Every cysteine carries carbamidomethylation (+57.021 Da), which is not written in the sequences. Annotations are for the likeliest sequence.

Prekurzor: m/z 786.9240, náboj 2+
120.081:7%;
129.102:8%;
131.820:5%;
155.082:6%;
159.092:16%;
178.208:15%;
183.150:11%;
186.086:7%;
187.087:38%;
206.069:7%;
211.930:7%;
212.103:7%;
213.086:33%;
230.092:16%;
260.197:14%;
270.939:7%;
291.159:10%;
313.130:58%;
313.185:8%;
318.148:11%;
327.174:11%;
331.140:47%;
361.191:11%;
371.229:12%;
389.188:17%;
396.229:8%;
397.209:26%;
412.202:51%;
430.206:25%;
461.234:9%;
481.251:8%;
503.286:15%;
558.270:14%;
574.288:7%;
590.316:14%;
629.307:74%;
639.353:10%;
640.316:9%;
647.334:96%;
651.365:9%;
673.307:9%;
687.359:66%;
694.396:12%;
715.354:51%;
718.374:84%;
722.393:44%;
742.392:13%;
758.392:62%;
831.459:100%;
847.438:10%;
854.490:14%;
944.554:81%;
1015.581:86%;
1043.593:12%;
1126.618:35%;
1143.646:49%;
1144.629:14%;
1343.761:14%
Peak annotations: y2 (260.20); y4 (503.29); y5 (590.32); y6 (647.33); y7 (718.37); y8 (831.46); y9 (944.55); y10 (1015.58); y11 (1143.65); y13 (1343.76); b1 (230.09); b2 (331.14); b3 (430.21); b4 (558.27); b5 (629.31); b6 (742.39); y1-18 (129.10); y3-17 (371.23); y11-17 (1126.62); b2-18 (313.13); b3-18 (412.20); immonium W (159.09)
Likeliest peptide: (+43.01)-WTVQALLAGSDQIK
Estimated probability: 0.90
Other possibilities: nothing close
Chemical formula: C70H113N19O22 | Precursor error: +1.7 ppm | Bond coverage: 11 of 13 | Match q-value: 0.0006 | Neutral mass: 1571.833 Da | Residues whose order the peaks leave open: D11-Q12, I13-K14

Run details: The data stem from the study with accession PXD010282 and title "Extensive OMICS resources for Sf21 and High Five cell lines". The study's record names Spodoptera frugiperda and Trichoplusia ni. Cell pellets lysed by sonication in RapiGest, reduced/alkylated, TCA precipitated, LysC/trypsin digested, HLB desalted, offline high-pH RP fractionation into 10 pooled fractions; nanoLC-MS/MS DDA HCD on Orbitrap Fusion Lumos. Sample conditions: strain: High Five; material: cells; extract: tryptic peptides, high pH reversed-phase prefractionated; method: MaxQuant Andromeda peak list, HCD FTMS. The enzyme used for digestion was trypsin. These are deconvoluted peaks, so an ion of higher charge, the precursor included, can appear at its 1+ m/z.